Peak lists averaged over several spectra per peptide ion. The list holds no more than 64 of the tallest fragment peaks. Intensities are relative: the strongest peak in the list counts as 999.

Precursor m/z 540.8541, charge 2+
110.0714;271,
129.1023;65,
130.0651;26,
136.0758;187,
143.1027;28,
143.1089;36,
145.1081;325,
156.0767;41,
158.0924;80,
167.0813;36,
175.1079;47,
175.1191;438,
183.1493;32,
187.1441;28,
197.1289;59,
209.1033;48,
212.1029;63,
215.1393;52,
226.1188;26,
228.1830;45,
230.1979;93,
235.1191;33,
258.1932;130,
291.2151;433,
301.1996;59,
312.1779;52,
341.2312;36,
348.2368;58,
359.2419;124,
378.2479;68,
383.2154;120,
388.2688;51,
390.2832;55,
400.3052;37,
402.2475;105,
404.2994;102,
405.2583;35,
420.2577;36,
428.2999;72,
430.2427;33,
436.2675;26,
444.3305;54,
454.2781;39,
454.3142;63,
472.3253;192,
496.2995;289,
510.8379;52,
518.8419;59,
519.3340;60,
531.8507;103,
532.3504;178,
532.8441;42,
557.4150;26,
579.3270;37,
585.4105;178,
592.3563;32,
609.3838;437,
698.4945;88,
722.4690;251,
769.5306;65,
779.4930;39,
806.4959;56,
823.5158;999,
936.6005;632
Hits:
- (itraq4)-ITIIIAHR: near certain
Modified residues: an iTRAQ 4-plex tag on the N-terminus
Formula: C47[13C]3H89N14[15N]O11
Share of listed intensity explained: 61%
Bond coverage: 7 of 7
Organism: Plasmodium falciparum
Order taken from the database: none
Assignments:
* 175.12 = y1
* 312.18 = y2
* 383.22 = y3
* 496.30 = y4
* 609.38 = y5
* 722.47 = y6
* 823.52 = y7
* 258.19 = b1
* 359.24 = b2
* 472.33 = b3
* 585.41 = b4
* 698.49 = b5
* 769.53 = b6
* 158.09 = y1-NH3
* 592.36 = y5-NH3
* 806.50 = y7-NH3
* 341.23 = b2-H2O
* 454.31 = b3-H2O
* 230.20 = a1
* 444.33 = a3
* 557.42 = a4
* 531.85 = parent-H2O++
* 187.14 = int TI-CO
* 197.13 = int TI-H2O
* 209.10 = int AH
* 215.14 = int TI
* 110.07 = imm. H
* 145.11 = whole tag

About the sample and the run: Taxonomy: Plasmodium falciparum. For these spectra the fragmentation method was HCD.